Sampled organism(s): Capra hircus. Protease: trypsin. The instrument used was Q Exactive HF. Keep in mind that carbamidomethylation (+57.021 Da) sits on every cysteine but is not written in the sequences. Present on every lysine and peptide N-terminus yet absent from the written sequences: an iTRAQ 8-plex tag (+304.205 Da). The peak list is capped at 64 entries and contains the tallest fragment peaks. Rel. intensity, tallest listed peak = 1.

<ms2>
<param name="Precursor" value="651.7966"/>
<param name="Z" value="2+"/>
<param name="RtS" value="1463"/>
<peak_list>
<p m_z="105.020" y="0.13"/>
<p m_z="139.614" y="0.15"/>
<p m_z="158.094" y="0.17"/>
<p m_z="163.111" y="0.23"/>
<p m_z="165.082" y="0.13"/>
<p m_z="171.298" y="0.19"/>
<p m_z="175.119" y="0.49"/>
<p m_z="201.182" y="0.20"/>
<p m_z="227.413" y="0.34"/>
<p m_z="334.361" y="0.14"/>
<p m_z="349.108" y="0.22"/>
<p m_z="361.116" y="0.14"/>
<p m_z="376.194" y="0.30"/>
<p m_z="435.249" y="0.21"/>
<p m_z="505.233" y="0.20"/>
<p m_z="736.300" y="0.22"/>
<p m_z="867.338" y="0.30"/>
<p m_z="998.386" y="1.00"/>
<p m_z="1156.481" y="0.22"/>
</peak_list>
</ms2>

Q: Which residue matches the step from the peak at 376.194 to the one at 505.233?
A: Gap 129.039: glutamate (E), residue mass 129.043.

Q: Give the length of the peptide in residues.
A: A total of 8 residues.

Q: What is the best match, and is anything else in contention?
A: MMCAESNR
Confidence in the match: confident, 98%

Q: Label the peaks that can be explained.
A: y1 175.12, y3 376.19, y4 505.23, y6 736.30, y7 867.34, y1-NH3 158.09, internal CAE 361.12

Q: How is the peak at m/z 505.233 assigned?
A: The peak at m/z 505.233 belongs to y4, i.e. the last 4 residues (ESNR), charge 1+.

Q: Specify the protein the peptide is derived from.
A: Complement factor D (CFD, A0A8C2S3H8), residues 200 to 207.